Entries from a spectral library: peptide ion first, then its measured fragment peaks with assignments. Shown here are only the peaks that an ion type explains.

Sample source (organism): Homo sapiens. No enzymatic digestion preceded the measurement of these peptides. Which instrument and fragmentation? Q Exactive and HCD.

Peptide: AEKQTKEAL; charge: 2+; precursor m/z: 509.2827
BEGIN PEAKS
817.480 38 [y7]
815.428 15 [b7]
689.384 28 [y6]
686.383 33 [b6]
672.361 20 [y6-NH3]
561.325 27 [y5]
558.291 19 [b5]
500.770 19 [parent-NH3²⁺]
473.765 14 [y8²⁺]
464.760 16 [y8-H2O²⁺]
457.239 17 [b4]
443.734 36 [b8²⁺]
409.242 85 [y7²⁺]
408.218 22 [b7²⁺]
399.208 15 [b7-H2O²⁺]
203.139 41 [y2]
201.087 69 [b2]
173.092 78 [a2]
132.102 47 [y1]
102.055 25 [Imm-E]
101.071 18 [Imm-Q]
86.097 54 [Imm-L/I]
84.081 100 [Imm-K-NH3]
84.045 16 [Imm-E-H2O]
74.061 14 [Imm-T]
END PEAKS
Reliability: high, 99%

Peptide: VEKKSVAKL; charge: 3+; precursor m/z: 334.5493
BEGIN PEAKS
645.427 6 [y6]
554.333 2 [b5-H2O]
517.334 6 [y5]
451.788 16 [y8²⁺]
442.782 27 [y8-H2O²⁺]
435.773 3 [b8²⁺]
430.305 3 [y4]
387.267 10 [y7²⁺]
386.240 10 [EKK internal]
378.753 3 [y7-NH3²⁺]
368.229 3 [EKK-H2O internal]
331.234 8 [y3]
328.877 6 [parent-NH3³⁺]
328.547 3 [parent-H2O³⁺]
260.198 6 [y2]
258.144 2 [EK internal]
257.197 2 [KK internal]
240.134 10 [EK-H2O internal]
229.119 5 [b2]
201.124 12 [a2]
200.139 8 [AK internal]
132.102 9 [y1]
102.055 3 [Imm-E]
86.097 31 [Imm-L/I]
84.081 16 [Imm-K-NH3]
72.081 100 [Imm-V]
END PEAKS
Reliability: high, 99%

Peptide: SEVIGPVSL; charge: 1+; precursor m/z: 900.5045
BEGIN PEAKS
769.409 6 [b8]
684.431 7 [y7]
682.379 15 [b7]
664.362 6 [b7-H2O]
654.381 7 [a7]
585.361 41 [y6]
583.309 5 [b6]
565.297 5 [b6-H2O]
486.256 14 [b5]
472.277 100 [y5]
468.245 7 [b5-H2O]
458.261 6 [a5]
454.266 15 [y5-H2O]
429.235 13 [b4]
415.255 88 [y4]
401.240 6 [a4]
397.245 6 [y4-H2O]
367.233 19 [VIGP internal]
341.182 31 [GPVS internal]
316.150 63 [b3]
284.160 11 [PVS internal]
254.150 54 [GPV internal]
219.134 14 [y2]
217.082 20 [b2]
197.128 31 [PV internal]
169.134 21 [PV-CO internal]
155.081 15 [GP internal]
86.097 6 [Imm-L/I]
72.081 10 [Imm-V]
70.066 10 [Imm-P]
END PEAKS
Reliability: high, 99%

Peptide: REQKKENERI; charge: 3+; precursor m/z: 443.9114
BEGIN PEAKS
788.428 21 [y6]
660.331 100 [y5]
542.305 78 [b4]
531.291 41 [y4]
514.268 18 [y4-NH3]
438.241 95 [parent-NH3³⁺]
437.909 32 [parent-H2O³⁺]
414.208 21 [b3]
400.225 33 [b6²⁺]
394.718 37 [y6²⁺]
335.703 54 [b5²⁺]
326.698 16 [b5-H2O²⁺]
286.150 34 [b2]
132.102 30 [y1]
102.055 31 [Imm-E]
END PEAKS
Reliability: high, 99%